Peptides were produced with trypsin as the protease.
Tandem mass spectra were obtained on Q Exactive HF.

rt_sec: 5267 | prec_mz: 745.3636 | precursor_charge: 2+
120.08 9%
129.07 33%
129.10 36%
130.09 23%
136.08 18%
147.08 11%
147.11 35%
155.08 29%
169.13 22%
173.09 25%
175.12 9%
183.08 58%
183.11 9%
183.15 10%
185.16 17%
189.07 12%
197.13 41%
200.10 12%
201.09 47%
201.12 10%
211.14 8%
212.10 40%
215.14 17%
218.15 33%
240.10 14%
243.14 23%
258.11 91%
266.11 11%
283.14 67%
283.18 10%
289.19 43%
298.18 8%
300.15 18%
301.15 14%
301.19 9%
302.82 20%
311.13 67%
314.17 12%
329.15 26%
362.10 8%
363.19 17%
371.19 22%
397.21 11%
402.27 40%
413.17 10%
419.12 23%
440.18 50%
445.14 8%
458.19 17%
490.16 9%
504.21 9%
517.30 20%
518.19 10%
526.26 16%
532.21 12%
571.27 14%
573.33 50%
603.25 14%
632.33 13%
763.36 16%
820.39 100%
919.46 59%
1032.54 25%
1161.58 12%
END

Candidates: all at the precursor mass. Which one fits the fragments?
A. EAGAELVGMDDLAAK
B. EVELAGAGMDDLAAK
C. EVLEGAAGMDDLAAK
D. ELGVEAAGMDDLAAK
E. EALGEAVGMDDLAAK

A, i.e. EAGAELVGMDDLAAK.

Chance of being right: 0.99
Peak identities: AG internal (129.07), y1-H2O+ (129.10), y1-NH3+ (130.09), y1+ (147.11), a2+ (173.09), b2-H2O+ (183.08), GM internal (189.07), AGA internal (200.10), b2+ (201.09), y2-NH3+ (201.12), EL-CO internal (215.14), y2+ (218.15), b3-H2O+ (240.10), EL internal (243.14), b3+ (258.11), y3+ (289.19), DLA internal (300.15), a4+ (301.15), b4-H2O+ (311.13), AEL internal (314.17), b4+ (329.15), MDD internal (362.10), GAEL internal (371.19), y4+ (402.27), GMDD internal (419.12), b5-H2O+ (440.18), b5+ (458.19), y5+ (517.30), b6+ (571.27), y6+ (632.33), y7+ (763.36), y8+ (820.39), y9+ (919.46), y10+ (1032.54), y11+ (1161.58)